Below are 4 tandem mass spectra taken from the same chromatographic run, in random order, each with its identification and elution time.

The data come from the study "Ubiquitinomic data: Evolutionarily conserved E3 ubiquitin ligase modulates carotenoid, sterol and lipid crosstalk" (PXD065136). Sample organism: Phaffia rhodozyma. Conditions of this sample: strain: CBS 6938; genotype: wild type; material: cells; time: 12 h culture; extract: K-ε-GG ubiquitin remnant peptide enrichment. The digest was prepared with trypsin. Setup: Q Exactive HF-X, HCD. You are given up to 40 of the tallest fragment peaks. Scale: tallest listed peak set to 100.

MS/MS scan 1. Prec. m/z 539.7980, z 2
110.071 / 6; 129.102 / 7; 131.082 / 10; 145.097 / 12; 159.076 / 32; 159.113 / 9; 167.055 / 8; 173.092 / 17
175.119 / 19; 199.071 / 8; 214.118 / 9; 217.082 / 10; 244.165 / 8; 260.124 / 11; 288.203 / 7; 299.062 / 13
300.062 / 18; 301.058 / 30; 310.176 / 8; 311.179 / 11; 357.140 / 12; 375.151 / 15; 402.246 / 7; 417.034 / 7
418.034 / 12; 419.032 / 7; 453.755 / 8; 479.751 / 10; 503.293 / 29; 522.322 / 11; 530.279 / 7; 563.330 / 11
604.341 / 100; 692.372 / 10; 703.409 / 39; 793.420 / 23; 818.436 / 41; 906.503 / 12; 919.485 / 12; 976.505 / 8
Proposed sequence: TALTEYKPR [0.99]
Assigned peaks:
793.420,y6
175.119,y1
173.092,b2
906.503,y7
145.097,a2
563.330,y4
692.372,y5
453.755,y7^2
Retention time: 29.5 min

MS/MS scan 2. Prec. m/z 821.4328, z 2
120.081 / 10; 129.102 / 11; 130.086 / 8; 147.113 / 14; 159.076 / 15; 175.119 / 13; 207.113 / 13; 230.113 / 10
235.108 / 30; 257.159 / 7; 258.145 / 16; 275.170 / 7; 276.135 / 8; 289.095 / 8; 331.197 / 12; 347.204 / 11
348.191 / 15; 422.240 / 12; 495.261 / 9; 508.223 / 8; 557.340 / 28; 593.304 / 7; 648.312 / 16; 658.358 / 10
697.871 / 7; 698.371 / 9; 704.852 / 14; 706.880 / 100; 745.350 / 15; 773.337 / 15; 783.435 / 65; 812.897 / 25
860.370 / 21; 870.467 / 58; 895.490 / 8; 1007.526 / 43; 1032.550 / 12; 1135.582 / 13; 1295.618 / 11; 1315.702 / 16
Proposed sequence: TGAPPSVHTTASIFQK [0.99]
Assigned peaks:
706.880,y13^2
258.145,y2-NH3
1315.702,y12
348.191,internal SIF
159.076,b2
147.113,y1
1032.550,y9
422.240,y3
129.102,y1-H2O
120.081,imm. F
658.358,y12^2
230.113,b3
698.371,y13-NH3^2
895.490,y8
130.086,y1-NH3
275.170,y2
257.159,y2-H2O
697.871,y13-H2O^2
Retention time: 53.5 min

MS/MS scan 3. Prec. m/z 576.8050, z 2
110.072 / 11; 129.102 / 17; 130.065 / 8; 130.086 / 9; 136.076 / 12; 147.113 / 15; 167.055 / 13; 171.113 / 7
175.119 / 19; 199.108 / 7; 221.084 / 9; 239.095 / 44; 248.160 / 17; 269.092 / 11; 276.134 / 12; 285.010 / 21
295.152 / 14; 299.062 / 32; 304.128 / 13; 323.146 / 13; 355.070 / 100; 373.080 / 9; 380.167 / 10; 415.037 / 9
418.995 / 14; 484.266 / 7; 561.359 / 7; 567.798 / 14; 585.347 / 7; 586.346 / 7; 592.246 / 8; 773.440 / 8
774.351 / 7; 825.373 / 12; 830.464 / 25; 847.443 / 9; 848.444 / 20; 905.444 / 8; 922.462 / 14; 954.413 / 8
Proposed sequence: AGGHGPDLSLTK [0.99]
Assigned peaks:
830.464,y8
129.102,y1-H2O
248.160,y2
147.113,y1
295.152,a4
567.798,parent-H2O^2
323.146,b4
110.072,imm. H
380.167,b5
130.086,y1-NH3
773.440,y7
905.444,b10
592.246,b7
484.266,y9^2
561.359,y5
774.351,b9-H2O
Retention time: 32.4 min

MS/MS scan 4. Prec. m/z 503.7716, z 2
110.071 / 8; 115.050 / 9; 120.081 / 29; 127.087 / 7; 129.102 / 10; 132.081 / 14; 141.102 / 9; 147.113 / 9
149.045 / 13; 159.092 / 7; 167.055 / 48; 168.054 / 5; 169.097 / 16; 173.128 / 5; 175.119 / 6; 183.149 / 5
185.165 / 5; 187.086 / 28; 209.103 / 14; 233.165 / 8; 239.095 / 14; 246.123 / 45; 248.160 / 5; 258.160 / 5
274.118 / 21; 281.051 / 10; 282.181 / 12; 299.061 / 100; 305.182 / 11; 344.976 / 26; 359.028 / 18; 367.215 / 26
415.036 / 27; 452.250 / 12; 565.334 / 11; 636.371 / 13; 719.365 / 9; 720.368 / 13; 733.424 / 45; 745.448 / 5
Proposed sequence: SWPALFTGK [0.99]
Assigned peaks:
733.424,y7
246.123,a2
120.081,imm. F
367.215,y7^2
274.118,b2
636.371,y6
282.181,internal PAL
452.250,y4
565.334,y5
305.182,y3
129.102,y1-H2O
147.113,y1
159.092,imm. W
Retention time: 84.1 min